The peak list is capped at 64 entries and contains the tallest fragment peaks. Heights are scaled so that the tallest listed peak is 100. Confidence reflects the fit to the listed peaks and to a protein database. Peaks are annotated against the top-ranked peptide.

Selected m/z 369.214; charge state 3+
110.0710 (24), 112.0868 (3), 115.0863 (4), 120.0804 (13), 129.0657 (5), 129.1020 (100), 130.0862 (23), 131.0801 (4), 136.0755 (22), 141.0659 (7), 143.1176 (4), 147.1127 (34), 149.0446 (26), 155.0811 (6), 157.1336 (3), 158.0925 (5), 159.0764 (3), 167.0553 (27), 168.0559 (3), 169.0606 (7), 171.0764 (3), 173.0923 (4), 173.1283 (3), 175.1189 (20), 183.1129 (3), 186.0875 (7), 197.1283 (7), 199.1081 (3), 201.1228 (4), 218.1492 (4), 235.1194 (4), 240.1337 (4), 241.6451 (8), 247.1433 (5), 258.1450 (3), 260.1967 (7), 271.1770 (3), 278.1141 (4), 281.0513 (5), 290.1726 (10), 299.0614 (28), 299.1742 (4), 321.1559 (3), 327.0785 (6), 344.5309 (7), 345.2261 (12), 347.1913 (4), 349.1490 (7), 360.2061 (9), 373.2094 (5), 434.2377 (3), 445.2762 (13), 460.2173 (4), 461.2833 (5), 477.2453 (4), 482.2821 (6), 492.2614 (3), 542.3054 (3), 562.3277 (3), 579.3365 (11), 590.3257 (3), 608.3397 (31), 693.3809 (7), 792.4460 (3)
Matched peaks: 110.0710 imm. H, 175.1189 y1, 345.2261 y3, 579.3365 y5, 290.1726 y5++, 241.6451 y4++, 693.3809 y6, 186.0875 b2, 169.0606 b2-NH3, 482.2821 y4, 158.0925 a2, 347.1913 y6++, 792.4460 y7, 112.0868 imm. R-NH3, 271.1770 y2-NH3
Best candidate: GQKVNPHGIR
Confidence in the match: 50%
Also possible: GQKVNPHGLR - 50%
Measured neutral mass: 1104.620 Da

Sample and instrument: Sample conditions: organism: human gut metagenome; material: feces (ex vivo cultured gut microbiota). For digestion, trypsin was used. Fragmentation: HCD; instrument: Orbitrap Exploris 480.